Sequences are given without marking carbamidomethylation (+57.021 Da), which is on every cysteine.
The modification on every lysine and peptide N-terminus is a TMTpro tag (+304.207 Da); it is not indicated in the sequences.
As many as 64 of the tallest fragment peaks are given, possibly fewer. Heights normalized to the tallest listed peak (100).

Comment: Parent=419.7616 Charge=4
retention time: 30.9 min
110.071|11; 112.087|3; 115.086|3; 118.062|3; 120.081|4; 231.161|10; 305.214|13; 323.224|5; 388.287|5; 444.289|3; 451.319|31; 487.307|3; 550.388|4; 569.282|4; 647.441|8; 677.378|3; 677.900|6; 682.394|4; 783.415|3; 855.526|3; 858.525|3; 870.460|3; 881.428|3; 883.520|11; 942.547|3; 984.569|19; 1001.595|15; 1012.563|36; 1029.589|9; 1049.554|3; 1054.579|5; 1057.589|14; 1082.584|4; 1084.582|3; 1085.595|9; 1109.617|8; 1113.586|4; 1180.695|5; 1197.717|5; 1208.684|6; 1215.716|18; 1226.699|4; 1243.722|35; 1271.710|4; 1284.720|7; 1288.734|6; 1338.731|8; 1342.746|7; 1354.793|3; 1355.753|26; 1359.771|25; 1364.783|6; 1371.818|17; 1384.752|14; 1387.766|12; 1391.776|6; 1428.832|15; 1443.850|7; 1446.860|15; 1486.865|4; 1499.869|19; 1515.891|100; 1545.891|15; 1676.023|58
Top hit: RPWREPVK
Estimated probability: 0.99
Modifications: only the fixed ones
Molecular formula: C65[13C]14H128N18[15N]4O17
Error: -0.4 ppm
Share of listed intensity explained: 32%
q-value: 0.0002
Source protein: Adenylate cyclase type 9 (Adcy9, M0R5U4)
Protein positions: 1330-1337
Protein's organism: Rattus norvegicus
Neutral mass: 1675.017 Da
Order taken from the database: P2-E5
Fragment matches:
451.319,y1
550.388,y2
647.441,y3
1215.716,y7
231.161,b1++
1029.589,b5
883.520,b4-NH3
1012.563,b5-NH3
1109.617,b6-NH3
1208.684,b7-NH3
1001.595,a5
1676.023,prec
569.282,int. PWRE
112.087,imm. R-NH3
305.214,tag ion

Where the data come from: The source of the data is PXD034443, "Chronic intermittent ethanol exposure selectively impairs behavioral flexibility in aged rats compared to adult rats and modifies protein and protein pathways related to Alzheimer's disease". Biological source: Rattus norvegicus. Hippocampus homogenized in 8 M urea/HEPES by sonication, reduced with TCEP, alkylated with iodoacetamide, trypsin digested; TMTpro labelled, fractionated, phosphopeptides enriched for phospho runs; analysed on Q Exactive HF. Recorded for this sample: material: hippocampus; time: aged (70 weeks old at start); tmt mix: ethanol gavage and water gavage rats; fraction: 14. Digestion enzyme: trypsin. Acquisition was done on Q Exactive HF.